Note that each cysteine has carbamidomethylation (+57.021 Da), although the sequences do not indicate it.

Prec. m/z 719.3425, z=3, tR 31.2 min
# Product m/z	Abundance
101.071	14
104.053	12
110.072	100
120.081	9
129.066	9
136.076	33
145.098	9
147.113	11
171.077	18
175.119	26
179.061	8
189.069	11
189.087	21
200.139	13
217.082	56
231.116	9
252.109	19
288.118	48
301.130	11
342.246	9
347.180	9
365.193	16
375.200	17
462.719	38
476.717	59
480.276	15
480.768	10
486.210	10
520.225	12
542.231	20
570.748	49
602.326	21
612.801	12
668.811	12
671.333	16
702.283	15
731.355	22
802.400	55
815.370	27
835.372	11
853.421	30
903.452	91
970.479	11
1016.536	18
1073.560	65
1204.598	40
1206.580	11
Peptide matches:
1. TDAYHNIHMGITAENIAER (confident, 99%)
Chemical formula: C91H142N28O31S; Calculated monoisotopic mass: 2155.0117 Da; Precursor error: -2.8 ppm; Intensity explained: 79%; Precursor neutral mass: 2155.006 Da; Termini: one end was not made by the enzyme
Peak annotations: 104.053 (imm(M)), 110.072 (imm(H)), 136.076 (imm(Y)), 175.119 (y_1), 189.069 (int(MG)), 189.087 (a_2), 217.082 (b_2), 252.109 (int(HN)), 288.118 (b_3), 301.130 (int(YH)), 365.193 (int(HNI)), 375.200 (y_3), 476.717 (b_8 2+), 486.210 (int(AYHN)), 542.231 (b_9 2+), 570.748 (b_10 2+), 602.326 (y_5), 668.811 (b_12-H2O 2+), 671.333 (y_12 2+), 702.283 (b_6), 802.400 (y_7), 815.370 (b_7), 853.421 (y_15 2+), 903.452 (y_8), 970.479 (y_17 2+), 1016.536 (y_9), 1073.560 (y_10), 1204.598 (y_11)

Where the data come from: Enzyme: trypsin. MS/MS on Q Exactive HF, fragmentation by HCD.